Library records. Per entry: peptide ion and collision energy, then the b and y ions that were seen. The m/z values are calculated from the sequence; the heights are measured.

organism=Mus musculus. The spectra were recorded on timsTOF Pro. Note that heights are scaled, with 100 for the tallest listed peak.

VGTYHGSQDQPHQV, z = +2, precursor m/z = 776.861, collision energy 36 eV
383.204 40 y3
480.257 100 y4
558.267 56 b5
608.315 31 y5
723.342 31 y6
851.401 51 y7
938.433 43 y8
945.406 61 b9
995.454 81 y9
1073.465 13 b10

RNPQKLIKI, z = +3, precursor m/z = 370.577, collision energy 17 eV
369.224 39 b6++
420.289 37 y7++
425.767 4 b7++
486.365 14 y4
489.814 100 b8++
496.263 59 b4
614.460 25 y5
624.358 22 b5
737.442 29 b6
742.519 14 y6
850.526 9 b7

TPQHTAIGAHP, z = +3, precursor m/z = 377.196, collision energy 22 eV
318.659 21 b6++
324.167 20 y3
327.166 22 b3
375.201 18 b7++
381.188 28 y4
402.212 43 y8++
464.225 23 b4
466.241 29 y9++
494.272 53 y5
507.759 8 b10++
514.767 100 y10++
565.273 22 b5
565.309 7 y6
636.310 25 b6
666.357 35 y7
749.394 16 b7
803.416 19 y8
806.416 17 b8
877.453 20 b9
931.474 11 y9

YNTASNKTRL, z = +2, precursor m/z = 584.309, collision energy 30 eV
379.161 39 b3
389.251 17 y3
450.198 23 b4
517.346 22 y4
537.230 19 b5
631.389 16 y5
651.273 14 b6
718.421 79 y6
779.368 15 b7
789.458 100 y7
890.505 57 y8
1004.548 20 y9

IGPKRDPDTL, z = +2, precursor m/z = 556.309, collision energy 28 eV
445.229 88 y4
552.362 83 b5
667.389 100 b6
716.357 35 y6
844.452 54 y7
879.468 52 b8
941.505 58 y8
998.527 32 y9

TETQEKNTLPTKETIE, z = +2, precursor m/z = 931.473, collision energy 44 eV
332.145 18 b3
362.192 29 y3
460.204 15 b4
491.235 25 y4
589.246 21 b5
619.330 33 y5
717.341 20 b6
720.377 10 y6
817.430 100 y7
831.384 20 b7
930.514 18 y8
932.432 29 b8
1031.562 8 y9
1045.516 56 b9